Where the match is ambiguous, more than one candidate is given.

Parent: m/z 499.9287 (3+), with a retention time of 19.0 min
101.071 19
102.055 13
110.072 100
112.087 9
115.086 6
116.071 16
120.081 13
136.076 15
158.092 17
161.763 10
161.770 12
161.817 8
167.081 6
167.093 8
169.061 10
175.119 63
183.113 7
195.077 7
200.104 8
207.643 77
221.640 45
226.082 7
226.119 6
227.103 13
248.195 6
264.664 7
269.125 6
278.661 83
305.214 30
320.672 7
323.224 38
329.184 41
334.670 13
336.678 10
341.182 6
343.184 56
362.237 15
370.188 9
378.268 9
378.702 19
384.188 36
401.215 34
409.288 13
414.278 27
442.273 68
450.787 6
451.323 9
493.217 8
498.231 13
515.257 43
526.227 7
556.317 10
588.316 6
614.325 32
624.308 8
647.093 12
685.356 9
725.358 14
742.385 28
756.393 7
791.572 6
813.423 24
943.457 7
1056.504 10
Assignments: y1 at 175.119 | y3 at 401.215 | y4 at 515.257 | y5 at 614.325 | y6 at 742.385 | y7 at 813.423 | y9 at 1056.504 | b1 at 442.273 | b1^2 at 221.640 | b2 at 556.317 | b2^2 at 278.661 | b3 at 685.356 | b3^2 at 343.184 | b4 at 756.393 | b4^2 at 378.702 | y1-NH3 at 158.092 | y3-NH3 at 384.188 | y4-NH3 at 498.231 | y6-NH3 at 725.358 | b3-NH3^2 at 334.670 | b4-NH3^2 at 370.188 | a1 at 414.278 | internal AQ at 200.104 | internal PE at 227.103 | Imm-Q at 101.071 | Imm-E at 102.055 | Imm-H at 110.072 | Imm-R-NH3 at 112.087 | intact tag at 305.214
Proposed peptides:
1. [TMTpro]-HNEAQVNPER: very high, 99%
Mods: a TMTpro tag on the N-terminus; Precursor mass error: -0.9 ppm; Protein match: T-complex protein 1 subunit alpha (TCP1, P17987); Location: 471-480; Organism: Homo sapiens; Observed mass: 1496.764 Da; Specificity: one end was not made by the enzyme; Order not fixed by the main ion series: P8-E9

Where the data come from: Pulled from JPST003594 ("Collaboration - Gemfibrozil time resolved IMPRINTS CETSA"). The sample analysed here came from Homo sapiens. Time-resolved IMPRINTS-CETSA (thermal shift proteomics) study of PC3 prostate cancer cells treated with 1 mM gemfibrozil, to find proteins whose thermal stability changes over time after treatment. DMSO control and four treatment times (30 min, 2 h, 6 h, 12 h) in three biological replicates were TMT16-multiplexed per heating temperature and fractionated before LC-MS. The sample: strain: PC3; fraction: 17. Protease: trypsin. Acquisition details: instrument Q Exactive, fragmentation HCD.